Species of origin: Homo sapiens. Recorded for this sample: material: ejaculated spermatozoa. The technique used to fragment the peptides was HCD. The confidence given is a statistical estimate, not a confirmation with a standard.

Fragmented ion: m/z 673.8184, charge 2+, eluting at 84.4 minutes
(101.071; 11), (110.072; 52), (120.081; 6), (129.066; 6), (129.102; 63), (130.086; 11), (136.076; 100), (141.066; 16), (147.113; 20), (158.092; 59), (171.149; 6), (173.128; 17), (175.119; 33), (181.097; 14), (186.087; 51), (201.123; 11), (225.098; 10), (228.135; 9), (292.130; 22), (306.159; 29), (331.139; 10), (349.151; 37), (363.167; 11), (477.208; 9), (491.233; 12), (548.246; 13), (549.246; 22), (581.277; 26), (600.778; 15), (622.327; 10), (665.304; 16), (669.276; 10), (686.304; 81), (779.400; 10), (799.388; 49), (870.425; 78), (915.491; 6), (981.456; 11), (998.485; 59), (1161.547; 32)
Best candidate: NAYQAIHNEMR
Estimated probability: 99%
Next best: none close
PTMs: none | Formula: C56H87N19O18S | Share of listed intensity explained: 78% | Protein match: A-kinase anchor protein 3 (AKAP3, O75969) | Residues: 732-742
Interpreted peaks: Imm-Y = 136.076 | y5 = 686.304 | y7 = 870.425 | y8 = 998.485 | a2 = 158.092 | Imm-H = 110.072 | b2 = 186.087 | y6 = 799.388 | b3 = 349.151 | y1 = 175.119 | y9 = 1161.547 | y2 = 306.159 | y9^2 = 581.277 | y4 = 549.246 | int(YQ) = 292.130 | prec-NH3^2 = 665.304 | b5 = 548.246 | y8-NH3^2 = 491.233 | int(AYQ) = 363.167 | Imm-Q = 101.071 | y8-NH3 = 981.456 | b3-H2O = 331.139 | y5-NH3 = 669.276 | b4 = 477.208